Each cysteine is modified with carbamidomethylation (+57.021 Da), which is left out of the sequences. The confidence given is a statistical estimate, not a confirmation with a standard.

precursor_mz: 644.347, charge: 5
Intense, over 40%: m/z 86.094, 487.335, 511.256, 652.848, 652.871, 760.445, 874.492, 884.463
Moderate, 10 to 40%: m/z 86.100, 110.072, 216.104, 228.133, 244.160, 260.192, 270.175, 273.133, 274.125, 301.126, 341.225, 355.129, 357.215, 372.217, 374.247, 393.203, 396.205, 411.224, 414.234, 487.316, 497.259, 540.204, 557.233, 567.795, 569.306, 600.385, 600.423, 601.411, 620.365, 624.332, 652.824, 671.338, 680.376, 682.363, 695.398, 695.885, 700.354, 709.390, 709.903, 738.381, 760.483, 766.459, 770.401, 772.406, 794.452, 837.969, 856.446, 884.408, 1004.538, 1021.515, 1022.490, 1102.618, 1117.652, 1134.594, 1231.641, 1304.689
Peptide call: HYLDQLNHILGILGSPSQEDLNCIINLK (confidence 0.90)
Theoretical neutral mass: 3216.6601 Da
Intensity explained: 54%
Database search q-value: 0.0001
Species: Homo sapiens
Observed mass: 3216.699 Da
Order not shown by the fragments: H1-Y2, L3-L6, N7-H8, L13-G14, P16-Q18, D20-L21, L27-K28
Fragment matches: L/I immonium 86.094, H immonium 110.072, y2 260.192, a2 273.133, CI internal 274.125, b2 301.126, IIN internal 341.225, y3-NH3 357.215, y6-NH3²⁺ 372.217, y3 374.247, b3-H2O 396.205, y4 487.316, b8²⁺ 511.256, b9²⁺ 567.795, y5 600.423, b10²⁺ 624.332, b11²⁺ 652.848, y11-H2O²⁺ 671.338, b12²⁺ 709.390, y6 760.445, b6 770.401, y13²⁺ 772.406, b14²⁺ 794.452, b15²⁺ 837.969, y7 874.492, b8 1021.515, y9 1102.618, b9 1134.594, y10 1231.641, b11 1304.689

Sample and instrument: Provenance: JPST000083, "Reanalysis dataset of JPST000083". This sample is of Homo sapiens origin. Digestion was done with trypsin. Data were collected on TripleTOF 5600.